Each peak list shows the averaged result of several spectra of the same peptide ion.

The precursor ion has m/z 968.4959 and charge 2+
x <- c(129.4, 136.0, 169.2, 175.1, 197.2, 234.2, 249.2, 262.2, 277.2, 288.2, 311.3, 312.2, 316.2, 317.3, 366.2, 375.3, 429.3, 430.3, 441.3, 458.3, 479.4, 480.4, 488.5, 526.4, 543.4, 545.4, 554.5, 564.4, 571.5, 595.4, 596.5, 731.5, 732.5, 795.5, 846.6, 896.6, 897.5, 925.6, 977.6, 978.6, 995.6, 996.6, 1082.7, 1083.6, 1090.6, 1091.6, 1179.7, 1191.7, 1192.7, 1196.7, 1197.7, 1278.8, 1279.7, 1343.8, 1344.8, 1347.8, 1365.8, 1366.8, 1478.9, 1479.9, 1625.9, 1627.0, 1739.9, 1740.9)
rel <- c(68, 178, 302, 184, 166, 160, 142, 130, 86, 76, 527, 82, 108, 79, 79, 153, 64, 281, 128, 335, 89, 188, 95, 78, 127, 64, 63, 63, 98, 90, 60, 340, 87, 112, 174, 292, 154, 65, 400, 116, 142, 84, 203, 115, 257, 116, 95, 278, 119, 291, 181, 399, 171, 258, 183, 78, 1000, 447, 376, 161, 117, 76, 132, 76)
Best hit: PVNFLSSTIMDNETVLR
Reliability: 99%
Explained intensity: 63%
Bonds covered: 11 of 16
Source protein: Ferredoxin-dependent glutamate synthase, chloroplastic (GLSF, P23225)
Position in protein: 530-546
Organism: Zea mays
Residues whose order the peaks leave open: P1-V2, T8-I9, M10-D11, N12-E13, T14-V15
Fragment assignments: 1365.8 y12 | 311.3 b3 | 1366.8 y12 isotope | 977.6 y8 | 1278.8 y11 | 1478.9 y13 | 731.5 y6 | 458.3 b4 | 169.2 a2 | 430.3 a4 | 1191.7 y10 | 1090.6 y9 or b10 | 175.1 y1 | 846.6 y7 or b8 | 1279.7 y11 isotope | 197.2 b2 | 1479.9 y13 isotope | 1739.9 y15 | 441.3 b4-NH3 | 543.4 a5 | 1192.7 y10 isotope | 1625.9 y14 | 978.6 y8 isotope | 571.5 b5 | 488.5 y4 | 732.5 y6 isotope | 1347.8 y12-H2O | 1627.0 y14 isotope | 288.2 y2 | 1740.9 y15 isotope | 554.5 b5-NH3

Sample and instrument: Organism: Zea mays. Precursors were fragmented using HCD. Fragments were measured at unit resolution, so match them within 0.5 m/z.